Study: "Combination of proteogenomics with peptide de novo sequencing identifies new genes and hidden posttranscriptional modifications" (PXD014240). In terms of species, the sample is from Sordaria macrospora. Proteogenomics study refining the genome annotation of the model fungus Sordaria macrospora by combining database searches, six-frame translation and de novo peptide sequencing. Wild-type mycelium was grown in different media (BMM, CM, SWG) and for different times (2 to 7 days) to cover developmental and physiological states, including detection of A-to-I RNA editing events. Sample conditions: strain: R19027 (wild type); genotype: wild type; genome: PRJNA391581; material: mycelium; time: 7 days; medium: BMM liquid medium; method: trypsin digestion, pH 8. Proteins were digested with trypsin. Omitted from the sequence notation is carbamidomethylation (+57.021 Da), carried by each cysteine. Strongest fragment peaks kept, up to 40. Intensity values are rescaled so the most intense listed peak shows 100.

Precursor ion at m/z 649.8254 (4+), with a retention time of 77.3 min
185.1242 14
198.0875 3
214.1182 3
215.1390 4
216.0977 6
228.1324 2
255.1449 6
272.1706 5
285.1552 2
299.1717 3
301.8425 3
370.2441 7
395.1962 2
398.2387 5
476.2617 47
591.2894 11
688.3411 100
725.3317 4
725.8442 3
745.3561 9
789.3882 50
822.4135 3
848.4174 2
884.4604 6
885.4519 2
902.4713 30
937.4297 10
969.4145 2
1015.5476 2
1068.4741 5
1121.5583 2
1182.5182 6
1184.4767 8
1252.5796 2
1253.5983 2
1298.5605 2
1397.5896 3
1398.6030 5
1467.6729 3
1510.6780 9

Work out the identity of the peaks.
y2 +PR 272.1706; y4 +GF 476.2617; y5 +D 591.2894; y6 +P 688.3411; y7 +T 789.3882; y7++ 395.1962; y8 +L 902.4713; y9 +L 1015.5476; b4 299.1717; b5 +V 398.2387; b12 1121.5583; b13 +M 1252.5796; b15 +NT 1467.6729; y2-NH3 255.1449; y8-H2O 884.4604; y8-NH3 885.4519; b15-H2O++ 725.3317; b15-NH3++ 725.8442; a5 370.2441; int(NT-H2O) 198.0875; int(GGV) 214.1182; int(LT) 215.1390; int(NT) 216.0977; int(NL) 228.1324

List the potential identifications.
ALGGVLDSHGVDMNTNLLTPDGFPR (99%)